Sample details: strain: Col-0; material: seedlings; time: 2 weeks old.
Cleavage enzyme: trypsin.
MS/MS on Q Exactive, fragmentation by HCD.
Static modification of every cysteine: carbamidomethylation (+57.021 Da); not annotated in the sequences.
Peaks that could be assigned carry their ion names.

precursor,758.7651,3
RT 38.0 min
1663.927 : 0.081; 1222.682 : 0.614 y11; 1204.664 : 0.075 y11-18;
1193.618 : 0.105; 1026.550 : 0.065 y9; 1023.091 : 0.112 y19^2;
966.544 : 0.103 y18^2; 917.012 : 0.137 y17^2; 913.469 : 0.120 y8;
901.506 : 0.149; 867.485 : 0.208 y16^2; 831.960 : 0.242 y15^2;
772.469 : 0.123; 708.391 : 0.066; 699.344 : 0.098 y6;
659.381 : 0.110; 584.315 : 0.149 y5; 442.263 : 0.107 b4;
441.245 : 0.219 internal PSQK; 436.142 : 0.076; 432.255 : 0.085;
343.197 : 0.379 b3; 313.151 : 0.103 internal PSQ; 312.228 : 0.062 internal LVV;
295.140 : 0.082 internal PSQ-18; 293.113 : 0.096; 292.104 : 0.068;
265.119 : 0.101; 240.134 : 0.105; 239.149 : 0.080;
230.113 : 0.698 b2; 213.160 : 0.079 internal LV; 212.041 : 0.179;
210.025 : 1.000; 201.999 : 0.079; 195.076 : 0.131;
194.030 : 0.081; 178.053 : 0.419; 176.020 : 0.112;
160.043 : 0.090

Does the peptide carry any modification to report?
No, none to report.

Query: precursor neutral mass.
2273.273 Da, from (m/z − 1.00728) × 3.

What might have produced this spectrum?
TQLVVAPSQKPVITIDHQATK [0.99]

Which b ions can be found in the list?
b2, b3 and b4.

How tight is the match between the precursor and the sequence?
The calculated m/z comes out at 758.7654, for an error of -0.4 ppm.

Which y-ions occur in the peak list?
y5, y6, y8, y9, y11, y15, y16, y17, y18 and y19.